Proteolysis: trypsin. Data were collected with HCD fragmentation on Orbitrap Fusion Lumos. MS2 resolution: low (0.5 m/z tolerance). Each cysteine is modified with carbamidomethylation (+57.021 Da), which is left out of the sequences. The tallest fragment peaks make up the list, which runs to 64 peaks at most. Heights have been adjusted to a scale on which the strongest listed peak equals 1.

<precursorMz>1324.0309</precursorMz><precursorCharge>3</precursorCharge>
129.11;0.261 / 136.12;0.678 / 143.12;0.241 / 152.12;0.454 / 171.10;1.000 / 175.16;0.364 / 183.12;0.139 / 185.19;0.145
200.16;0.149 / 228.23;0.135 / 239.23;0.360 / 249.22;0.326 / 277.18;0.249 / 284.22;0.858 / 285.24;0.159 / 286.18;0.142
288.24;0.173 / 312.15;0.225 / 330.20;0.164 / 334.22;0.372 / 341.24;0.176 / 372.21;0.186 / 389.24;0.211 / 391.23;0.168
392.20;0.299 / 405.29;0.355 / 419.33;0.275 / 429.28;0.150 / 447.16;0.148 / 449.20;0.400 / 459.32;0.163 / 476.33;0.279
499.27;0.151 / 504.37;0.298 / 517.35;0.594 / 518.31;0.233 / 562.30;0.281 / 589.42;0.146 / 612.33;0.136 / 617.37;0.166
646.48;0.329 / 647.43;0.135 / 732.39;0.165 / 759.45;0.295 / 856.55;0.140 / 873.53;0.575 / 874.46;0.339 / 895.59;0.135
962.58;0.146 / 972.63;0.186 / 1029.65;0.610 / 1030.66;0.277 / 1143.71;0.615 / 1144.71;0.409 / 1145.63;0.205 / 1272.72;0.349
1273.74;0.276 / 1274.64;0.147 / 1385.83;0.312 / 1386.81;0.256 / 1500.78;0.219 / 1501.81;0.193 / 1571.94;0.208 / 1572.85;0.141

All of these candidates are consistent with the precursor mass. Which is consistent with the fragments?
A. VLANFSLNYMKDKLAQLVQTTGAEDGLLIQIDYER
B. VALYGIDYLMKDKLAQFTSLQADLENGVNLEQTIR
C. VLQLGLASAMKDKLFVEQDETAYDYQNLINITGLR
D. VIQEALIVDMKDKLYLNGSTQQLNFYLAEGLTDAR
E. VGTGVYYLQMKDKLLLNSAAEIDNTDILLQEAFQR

B fits best.

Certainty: 99%
Fragment ions: imm. Y 136.12 | a2 143.12 | b2 171.10 | y1 175.16 | b3 284.22 | y2 288.24 | y3-NH3 372.21 | y3 389.24 | a4 419.33 | b4-H2O 429.28 | a5 476.33 | y4-H2O 499.27 | b5 504.37 | y4 517.35 | y4 13C 518.31 | a6 589.42 | b6 617.37 | y5 646.48 | y5 13C 647.43 | b7 732.39 | y6 759.45 | y7-NH3 856.55 | y7 873.53 | y7 13C 874.46 | b8 895.59 | y8 972.63 | y9 1029.65 | y9 13C 1030.66 | y10 1143.71 | y10 13C 1144.71 | y11 1272.72 | y11 13C 1273.74 | y12 1385.83 | y12 13C 1386.81 | y13 1500.78 | y13 13C 1501.81 | y14 1571.94 | y14 13C 1572.85